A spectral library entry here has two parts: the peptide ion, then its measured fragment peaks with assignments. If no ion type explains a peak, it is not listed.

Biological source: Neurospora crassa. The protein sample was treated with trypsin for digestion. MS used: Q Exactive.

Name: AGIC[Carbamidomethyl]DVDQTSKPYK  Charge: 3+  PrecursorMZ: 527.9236
101.072|0.14 [a2]
129.066|0.05 [b2]
129.103|1.00 [y1-18]
130.087|0.26 [y1-17]
133.043|0.32 [imm. C(cam)]
136.076|0.27 [imm. Y]
147.113|0.38 [y1]
242.150|0.05 [b3]
310.176|0.17 [y2]
375.133|0.17 [internal-C[Carbamidomethyl]DV]
407.230|0.52 [y3]
535.326|0.06 [y4]
622.356|0.15 [y5]
723.406|0.20 [y6]
P(correct): 99%

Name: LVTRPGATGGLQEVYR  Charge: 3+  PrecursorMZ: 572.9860
101.072|0.33 [imm. Q]
102.055|0.10 [imm. E]
112.087|0.12 [imm. R-17]
136.076|0.13 [imm. Y]
158.093|0.09 [y1-17]
175.119|1.00 [y1]
185.165|0.41 [a2]
213.161|0.11 [b2]
321.154|0.13 [y2-17]
338.182|0.14 [y2]
437.253|0.11 [y3]
566.290|0.41 [y4]
677.325|0.09 [y5-17]
694.352|0.41 [y5]
752.898|0.56 [y14(2+)]
753.397|0.61 [y14(2+) M+1]
802.429|0.27 [y15(2+)]
910.504|0.24 [b10]
921.468|0.12 [y8]
1247.624|0.14 [y12]
P(correct): 99%

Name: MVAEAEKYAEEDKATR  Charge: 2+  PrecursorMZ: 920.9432
104.053|0.15 [imm. M]
136.076|0.06 [imm. Y]
171.113|0.11 [internal-VA]
173.092|0.12 [internal-AT]
175.119|0.22 [y1]
201.087|0.48 [internal-AE]
203.121|0.91 [a2]
231.116|0.72 [b2]
272.125|0.43 [internal-AEA]
276.166|0.05 [y2]
300.154|0.10 [internal-VAE]
302.153|0.48 [b3]
312.118|0.05 [internal-EAE-18]
330.130|0.05 [internal-EAE]
347.203|0.11 [y3]
371.193|0.13 [internal-VAEA]
401.168|0.14 [internal-AEAE]
403.201|0.11 [a4]
431.194|0.25 [b4]
475.299|0.81 [y4]
502.231|0.11 [b5]
603.280|0.06 [a6]
605.806|0.05 [y10(2+)]
606.304|0.06 [y10(2+) M+1]
626.282|0.06 [b11(2+)]
631.276|0.06 [b6]
705.844|0.14 [y12(2+)]
719.368|0.24 [y6]
805.888|0.22 [y14(2+)]
848.414|0.23 [y7]
902.416|0.06 [y8-17]
904.414|0.05 [b8-18]
912.433|0.04 [parent-17(2+)]
1082.513|1.00 [y9]
1210.606|0.44 [y10]
1321.627|0.05 [y11-18]
1339.655|0.23 [y11]
1410.687|0.29 [y12]
1539.715|0.06 [y13]
1610.747|0.13 [y14]
P(correct): 99%

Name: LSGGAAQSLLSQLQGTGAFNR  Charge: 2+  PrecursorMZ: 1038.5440
101.071|0.09 [imm. Q]
120.081|0.20 [imm. F]
173.129|0.15 [a2]
175.119|0.26 [y1]
184.073|0.09 [internal-SGG-18]
186.088|0.09 [internal-QG]
200.103|0.20 [internal-AQ]
201.124|0.16 [b2]
202.083|0.13 [internal-SGG]
216.098|0.11 [internal-QS]
242.151|0.45 [internal-QL]
257.125|0.12 [internal-GGAA]
258.145|0.09 [b3]
269.125|0.10 [internal-AQS-18]
273.120|0.30 [internal-SGGA]
287.135|0.10 [internal-AQS]
289.162|0.14 [y2]
299.172|0.13 [internal-LQG]
344.157|0.37 [internal-QGTG]
358.210|0.12 [a5]
370.208|0.09 [internal-QLQ]
386.206|0.16 [b5]
429.244|0.09 [a6]
436.230|0.19 [y3]
439.228|0.12 [b6-18]
457.240|0.13 [b6]
507.265|0.13 [y4]
564.289|0.32 [y5]
585.293|0.10 [b7]
654.320|0.10 [b8-18]
665.337|0.19 [y6]
722.358|0.81 [y7]
767.400|0.13 [b9-18]
785.411|0.09 [b9]
833.393|0.15 [y8-17]
850.417|0.52 [y8]
963.503|0.42 [y9]
1091.558|0.29 [y10]
1178.592|1.00 [y11]
1291.674|0.43 [y12]
1404.771|0.20 [y13]
1491.792|0.32 [y14]
P(correct): 99%

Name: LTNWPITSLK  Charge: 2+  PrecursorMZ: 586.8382
129.103|0.45 [y1-18]
130.087|0.18 [y1-17]
147.113|0.28 [y1]
159.092|0.54 [imm. W]
187.145|0.38 [a2]
197.129|0.43 [b2-18]
215.139|0.17 [b2]
260.196|0.10 [y2]
311.172|0.19 [b3-18]
312.193|0.14 [internal-PIT]
347.230|0.17 [y3]
399.225|0.10 [internal-PITS]
448.277|0.37 [y4]
561.361|0.12 [y5]
658.414|1.00 [y6]
844.495|0.17 [y7]
958.537|0.09 [y8]
P(correct): 99%